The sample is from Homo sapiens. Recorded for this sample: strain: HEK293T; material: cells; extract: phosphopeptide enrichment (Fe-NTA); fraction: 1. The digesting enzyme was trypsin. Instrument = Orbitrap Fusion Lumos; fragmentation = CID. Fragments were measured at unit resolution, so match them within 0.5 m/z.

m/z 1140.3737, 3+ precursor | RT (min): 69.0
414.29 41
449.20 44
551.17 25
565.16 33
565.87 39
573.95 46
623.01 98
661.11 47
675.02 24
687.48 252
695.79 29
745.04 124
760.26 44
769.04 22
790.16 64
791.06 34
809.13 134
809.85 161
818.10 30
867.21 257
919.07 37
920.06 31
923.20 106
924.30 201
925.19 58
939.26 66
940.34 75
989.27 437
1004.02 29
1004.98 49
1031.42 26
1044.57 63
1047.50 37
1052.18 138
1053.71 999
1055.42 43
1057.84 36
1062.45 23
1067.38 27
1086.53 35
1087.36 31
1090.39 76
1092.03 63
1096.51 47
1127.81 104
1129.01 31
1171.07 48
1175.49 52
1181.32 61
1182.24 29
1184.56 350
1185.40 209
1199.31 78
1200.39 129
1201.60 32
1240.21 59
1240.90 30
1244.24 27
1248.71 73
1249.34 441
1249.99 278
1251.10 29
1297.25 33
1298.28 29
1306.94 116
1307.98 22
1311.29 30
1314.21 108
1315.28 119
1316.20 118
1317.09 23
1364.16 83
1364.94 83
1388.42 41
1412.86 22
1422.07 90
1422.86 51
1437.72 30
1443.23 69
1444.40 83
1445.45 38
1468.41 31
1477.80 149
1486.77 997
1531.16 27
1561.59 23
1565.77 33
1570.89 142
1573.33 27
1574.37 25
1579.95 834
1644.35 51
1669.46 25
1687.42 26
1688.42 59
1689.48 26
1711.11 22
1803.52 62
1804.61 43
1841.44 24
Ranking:
1. (tmt)-AIHS(ph)S(ph)DEDEDEDDEEDFEDDDEWED, 99%
Molecular formula: C129[13C]4H182N29[15N]O72P2; Backbone bonds with an ion: 15 of 24; Protein match: Actin nucleation-promoting factor WASL (WASL, O00401); Taxon: Homo sapiens
Fragment assignments: 449.20 (y3); 923.20 (y7); 1052.18 (y8); 1199.31 (y9); 1314.21 (y10); 1443.23 (y11); 1687.42 (y13); 414.29 (b2); 551.17 (b3); 1244.24 (b8); 623.01 (b8(2+)); 687.48 (b9(2+)); 745.04 (b10(2+)); 809.13 (b11(2+)); 924.30 (b13(2+)); 989.27 (b14(2+)); 1053.71 (b15(2+)); 1184.56 (b17(2+)); 1249.34 (b18(2+)); 1364.16 (b20(2+)); 790.16 (y6-18); 1181.32 (y9-18); 1031.42 (b7-98); 695.79 (b10-98(2+)); 760.26 (b11-98(2+)); 1200.39 (b18-98(2+)); 1315.28 (b20-98(2+)); 867.21 (b5-18 or b12(2+)); 791.06 (y6-18 13C); 1182.24 (y9-18 13C)